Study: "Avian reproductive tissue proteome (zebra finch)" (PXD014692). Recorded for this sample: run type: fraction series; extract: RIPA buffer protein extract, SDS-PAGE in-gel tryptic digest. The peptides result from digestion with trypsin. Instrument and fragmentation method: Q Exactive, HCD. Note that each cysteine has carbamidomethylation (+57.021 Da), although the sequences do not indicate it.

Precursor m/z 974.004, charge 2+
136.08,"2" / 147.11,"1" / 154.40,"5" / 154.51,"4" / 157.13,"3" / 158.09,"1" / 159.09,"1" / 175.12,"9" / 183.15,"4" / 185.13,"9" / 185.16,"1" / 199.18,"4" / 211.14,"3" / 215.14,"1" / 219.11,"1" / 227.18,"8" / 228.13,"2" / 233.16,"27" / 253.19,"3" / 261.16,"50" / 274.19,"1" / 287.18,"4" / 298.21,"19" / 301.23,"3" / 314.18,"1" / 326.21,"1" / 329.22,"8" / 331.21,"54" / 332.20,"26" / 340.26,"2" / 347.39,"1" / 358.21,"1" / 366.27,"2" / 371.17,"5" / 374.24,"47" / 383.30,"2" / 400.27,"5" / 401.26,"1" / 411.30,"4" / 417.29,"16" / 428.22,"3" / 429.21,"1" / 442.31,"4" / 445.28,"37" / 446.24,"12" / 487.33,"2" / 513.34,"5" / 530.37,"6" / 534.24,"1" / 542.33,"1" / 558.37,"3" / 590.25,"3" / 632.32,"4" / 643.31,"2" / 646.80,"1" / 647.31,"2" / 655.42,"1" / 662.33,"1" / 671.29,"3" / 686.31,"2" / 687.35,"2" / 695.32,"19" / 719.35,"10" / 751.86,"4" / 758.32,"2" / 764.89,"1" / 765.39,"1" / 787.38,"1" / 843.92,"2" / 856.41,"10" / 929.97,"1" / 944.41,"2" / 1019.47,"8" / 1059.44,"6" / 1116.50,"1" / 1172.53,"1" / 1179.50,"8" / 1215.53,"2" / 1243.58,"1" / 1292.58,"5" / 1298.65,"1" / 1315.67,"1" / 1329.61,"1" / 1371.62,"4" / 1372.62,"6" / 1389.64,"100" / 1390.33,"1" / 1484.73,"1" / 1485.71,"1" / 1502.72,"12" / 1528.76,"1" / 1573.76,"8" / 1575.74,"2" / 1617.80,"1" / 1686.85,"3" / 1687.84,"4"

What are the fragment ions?
175.12 is y1; 274.19 is y2; 331.21 is y3; 446.24 is y4; 632.32 is y5; 719.35 is y6; 856.41 is y7; 1019.47 is y8; 1179.50 is y9; 590.25 is y9²⁺; 1292.58 is y10; 646.80 is y10²⁺; 1389.64 is y11; 695.32 is y11²⁺; 1502.72 is y12; 751.86 is y12²⁺; 1573.76 is y13; 787.38 is y13²⁺; 1686.85 is y14; 843.92 is y14²⁺; 261.16 is b2; 374.24 is b3; 445.28 is b4; 558.37 is b5; 655.42 is b6; 158.09 is y1-NH3; 314.18 is y3-NH3; 428.22 is y4-H2O; 429.21 is y4-NH3; 1371.62 is y11-H2O; 1372.62 is y11-NH3; 686.31 is y11-H2O²⁺; 1485.71 is y12-NH3; 233.16 is a2; 417.29 is a4; 530.37 is a5; 157.13 is internal LA-CO; 183.15 is internal LP-CO; 185.13 is internal LA; 199.18 is internal LL-CO; 211.14 is internal LP; 227.18 is internal LL; 298.21 is internal LLA; 371.17 is internal PLC; 411.30 is internal LLAL; 534.24 is internal PLCY; 671.29 is internal PLCYH; 758.32 is internal PLCYHS; 136.08 is imm Y; 159.09 is imm W; 1687.84 is y14 isotope

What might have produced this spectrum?
1) FLLALPLCYHSWN(deam)GVR (99%)

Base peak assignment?
m/z 1389.64: y11, the last 11 residues (PLCYHSWNGVR), charge 1+.